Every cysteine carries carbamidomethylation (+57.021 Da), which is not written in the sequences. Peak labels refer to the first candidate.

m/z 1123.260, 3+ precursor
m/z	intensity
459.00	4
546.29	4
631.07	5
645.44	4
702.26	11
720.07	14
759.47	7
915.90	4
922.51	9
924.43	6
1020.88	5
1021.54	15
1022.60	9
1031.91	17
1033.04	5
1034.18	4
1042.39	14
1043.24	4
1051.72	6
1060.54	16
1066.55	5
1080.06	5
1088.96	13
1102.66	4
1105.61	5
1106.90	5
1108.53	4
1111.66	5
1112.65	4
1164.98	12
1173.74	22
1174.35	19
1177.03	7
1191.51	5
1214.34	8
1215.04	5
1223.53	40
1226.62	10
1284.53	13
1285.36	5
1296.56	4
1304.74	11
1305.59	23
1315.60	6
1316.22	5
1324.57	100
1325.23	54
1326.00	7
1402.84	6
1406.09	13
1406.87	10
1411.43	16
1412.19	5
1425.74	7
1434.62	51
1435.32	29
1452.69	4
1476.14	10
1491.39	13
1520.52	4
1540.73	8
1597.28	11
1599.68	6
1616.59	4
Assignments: 1324.57 y_25^2+ | 1434.62 y_27^2+ | 1223.53 b_25^2+ | 1305.59 y_12 | 1174.35 b_24^2+ | 1031.91 b_20^2+ | 1060.54 b_21^2+ | 1411.43 b_28^2+ | 1021.54 y_8 | 720.07 b_7 | 1042.39 y_20^2+ | 1088.96 b_22^2+ | 1284.53 b_12 | 1406.09 y_26^2+ | 1491.39 y_28^2+ | 1164.98 b_24-H2O^2+ | 702.26 b_7-H2O | 1597.28 b_31^2+ | 1226.62 y_23^2+ | 1476.14 b_29^2+ | 1022.60 y_8 isotope | 922.51 y_7 | 1540.73 b_30^2+ | 759.47 y_6 | 1425.74 y_27-H2O^2+ | 1177.03 y_22^2+ | 924.43 b_17^2+ | 1402.84 b_28-H2O^2+ | 1080.06 b_22-H2O^2+ | 1285.36 b_12 isotope | 1191.51 y_10 | 1108.53 b_23-H2O^2+ | 645.44 y_5 | 546.29 y_4 | 1520.52 y_15 | 1452.69 b_14
Possible peptides:
1) VASELGYPVVLRPAYTMGGTGGGIVYNVEELR (confidence 90%)
Cleavages seen: 20 of 31 | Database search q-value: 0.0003 | From protein: Carbamoyl phosphate synthase large chain (carB, B2UPH5) | Species: Akkermansia muciniphila | Observed mass: 3366.758 Da | Order taken from the database: V1-E4, P8-V9, L11-R12, P13-A14, Y15-M17, G18-T20, G23-I24

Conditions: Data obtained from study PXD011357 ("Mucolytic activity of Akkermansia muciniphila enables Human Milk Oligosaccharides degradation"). Species: Akkermansia muciniphila ATCC BAA-835. Conditions of this sample: strain: Muc T (ATCC BAA-835); material: cells; genotype: wild type; medium: basal medium with 0.5% purified mucin; time: 15 h. Protease for the digest: trypsin. Recorded with CID fragmentation (instrument: LTQ Orbitrap). MS2 resolution: low (0.5 m/z tolerance).